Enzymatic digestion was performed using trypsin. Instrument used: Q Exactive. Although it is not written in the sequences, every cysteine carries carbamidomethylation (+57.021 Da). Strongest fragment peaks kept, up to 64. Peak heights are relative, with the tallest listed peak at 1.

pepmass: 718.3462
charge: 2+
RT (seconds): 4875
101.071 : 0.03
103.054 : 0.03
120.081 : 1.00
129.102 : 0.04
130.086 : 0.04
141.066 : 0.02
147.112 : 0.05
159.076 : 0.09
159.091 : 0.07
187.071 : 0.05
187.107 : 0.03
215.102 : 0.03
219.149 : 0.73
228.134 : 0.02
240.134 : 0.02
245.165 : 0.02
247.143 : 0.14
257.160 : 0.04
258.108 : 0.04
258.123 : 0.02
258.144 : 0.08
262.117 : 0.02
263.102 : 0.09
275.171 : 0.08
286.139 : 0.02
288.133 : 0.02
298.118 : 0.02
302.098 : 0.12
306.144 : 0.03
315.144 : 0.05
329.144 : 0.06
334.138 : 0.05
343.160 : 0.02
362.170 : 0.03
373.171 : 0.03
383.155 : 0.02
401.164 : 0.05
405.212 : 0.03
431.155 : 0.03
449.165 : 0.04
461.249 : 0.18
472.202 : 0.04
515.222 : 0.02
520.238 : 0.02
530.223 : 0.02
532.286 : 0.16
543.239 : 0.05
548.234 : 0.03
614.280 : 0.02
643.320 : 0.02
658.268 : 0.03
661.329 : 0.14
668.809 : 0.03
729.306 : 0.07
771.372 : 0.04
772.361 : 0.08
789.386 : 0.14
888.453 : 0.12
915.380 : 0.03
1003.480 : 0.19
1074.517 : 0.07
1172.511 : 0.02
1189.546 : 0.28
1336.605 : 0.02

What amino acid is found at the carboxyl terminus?
Lysine, i.e. K.

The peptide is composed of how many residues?
The peptide has 12 residues.

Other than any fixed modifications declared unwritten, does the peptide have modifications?
Affirmative: deamidation on N3.

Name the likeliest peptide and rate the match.
VFN(deam)ADVQEAWQK
Certainty: high, 99%

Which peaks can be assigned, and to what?
147.11 = y1+, 275.17 = y2+, 461.25 = y3+, 532.29 = y4+, 661.33 = y5+, 789.39 = y6+, 888.45 = y7+, 1003.48 = y8+, 1074.52 = y9+, 1189.55 = y10+, 1336.61 = y11+, 668.81 = y11++, 247.14 = b2+, 362.17 = b3+, 548.23 = b5+, 129.10 = y1-H2O+, 130.09 = y1-NH3+, 257.16 = y2-H2O+, 258.14 = y2-NH3+, 643.32 = y5-H2O+, 771.37 = y6-H2O+, 772.36 = y6-NH3+, 1172.51 = y10-NH3+, 530.22 = b5-H2O+, 219.15 = a2+, 520.24 = a5+, 159.08 = internal-N(deam)A-CO, 187.07 = internal-N(deam)A, 187.11 = internal-DV-CO, 215.10 = internal-DV, 228.13 = internal-VQ, 258.11 = internal-QE, 258.12 = internal-AW, 263.10 = internal-FN(deam), 286.14 = internal-ADV, 302.10 = internal-N(deam)AD, 315.14 = internal-WQ, 329.14 = internal-QEA, 334.14 = internal-FN(deam)A, 343.16 = internal-DVQ, 401.16 = internal-N(deam)ADV, 449.17 = internal-FN(deam)AD, 472.20 = internal-DVQE, 515.22 = internal-QEAW, 101.07 = Imm-Q, 120.08 = Imm-F, 159.09 = Imm-W

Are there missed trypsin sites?
None were missed.